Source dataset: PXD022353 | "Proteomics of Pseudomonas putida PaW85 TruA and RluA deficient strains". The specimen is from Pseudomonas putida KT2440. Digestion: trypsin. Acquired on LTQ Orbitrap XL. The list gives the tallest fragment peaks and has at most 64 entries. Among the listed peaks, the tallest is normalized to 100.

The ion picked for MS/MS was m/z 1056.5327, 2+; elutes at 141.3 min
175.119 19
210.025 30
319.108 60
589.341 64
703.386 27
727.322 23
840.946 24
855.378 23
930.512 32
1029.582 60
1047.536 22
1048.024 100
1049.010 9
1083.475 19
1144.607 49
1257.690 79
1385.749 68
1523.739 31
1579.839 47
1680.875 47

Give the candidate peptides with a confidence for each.
  C[Carbamidomethyl]SAITGHQLDVQVNPAFVR | 0.85
  C[Carbamidomethyl]SAITGHQIDVQVNPAFVR | 0.15

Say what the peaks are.
175.119 [y1], 319.108 [b3], 589.341 [y5], 703.386 [y6], 727.322 [b7], 840.946 [y15²⁺], 855.378 [b8], 930.512 [y8], 1029.582 [y9], 1047.536 [precursor-H2O²⁺], 1048.024 [precursor-NH3²⁺], 1083.475 [b10], 1144.607 [y10], 1257.690 [y11], 1385.749 [y12], 1523.739 [b14], 1579.839 [y14], 1680.875 [y15]

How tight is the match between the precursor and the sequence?
The expected m/z is 1056.5364, making the error -3.5 ppm.

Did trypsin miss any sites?
The peptide contains none.

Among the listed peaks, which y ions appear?
y1, y5, y6, y8, y9, y10, y11, y12, y14 and y15.